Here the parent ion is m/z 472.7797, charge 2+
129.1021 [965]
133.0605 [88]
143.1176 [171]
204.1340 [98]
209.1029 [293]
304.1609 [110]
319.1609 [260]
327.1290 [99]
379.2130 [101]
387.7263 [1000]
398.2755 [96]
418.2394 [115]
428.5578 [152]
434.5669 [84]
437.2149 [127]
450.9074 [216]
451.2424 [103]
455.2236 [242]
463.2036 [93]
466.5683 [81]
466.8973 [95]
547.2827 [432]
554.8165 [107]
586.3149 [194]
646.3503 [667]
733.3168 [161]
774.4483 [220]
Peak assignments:
| m/z | ion |
|---|---|
| 418.24 | y4 |
| 547.28 | y5 |
| 646.35 | y6 |
| 774.45 | y7 |
| 387.73 | y7²⁺ |
| 398.28 | b4 |
| 379.21 | y7-NH3²⁺ |
| 143.12 | a2 |
Putative IDs:
1. GIKVEVSGR: almost certain
Theoretical neutral mass: 943.5451 Da
Precursor error: -0.2 ppm
Explained intensity: 44%
Bonds covered: 4 of 8
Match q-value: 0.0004
Source protein: Small ribosomal subunit protein uS3 (rpsC, P0A7V5)
Protein's organism: Escherichia coli
Measured neutral mass: 943.545 Da

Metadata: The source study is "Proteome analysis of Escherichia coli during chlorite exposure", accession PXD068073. Organism(s): Escherichia coli. The proteins were cleaved with trypsin. Measurements were performed with Orbitrap Astral as the instrument.